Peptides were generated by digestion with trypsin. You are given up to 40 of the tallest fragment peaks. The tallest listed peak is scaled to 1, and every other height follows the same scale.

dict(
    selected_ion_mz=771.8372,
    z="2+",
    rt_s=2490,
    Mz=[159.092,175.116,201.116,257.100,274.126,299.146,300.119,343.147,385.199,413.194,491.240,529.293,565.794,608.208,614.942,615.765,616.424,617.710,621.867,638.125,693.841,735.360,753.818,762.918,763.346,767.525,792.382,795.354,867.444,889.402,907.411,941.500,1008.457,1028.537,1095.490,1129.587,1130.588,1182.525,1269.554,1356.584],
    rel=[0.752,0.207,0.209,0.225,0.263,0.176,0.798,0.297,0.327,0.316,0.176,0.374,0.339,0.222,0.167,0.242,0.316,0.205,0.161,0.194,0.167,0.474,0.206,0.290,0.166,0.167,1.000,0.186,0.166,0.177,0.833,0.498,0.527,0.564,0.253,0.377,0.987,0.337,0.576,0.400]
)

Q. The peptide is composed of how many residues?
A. Length: 14 residues.

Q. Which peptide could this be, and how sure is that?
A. WSSSSTN[Deamidated]GPFGMQR
Reliability: 99%

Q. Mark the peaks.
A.
159.092	Imm-W
491.240	y4+
735.360	y6+
792.382	y7+
907.411	y8+
1008.457	y9+
1095.490	y10+
1182.525	y11+
1269.554	y12+
1356.584	y13+

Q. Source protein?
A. AP2 domain transcription factor AP2XI-2 (AP2XI2, A0A125YJB8), residues 1389 to 1402.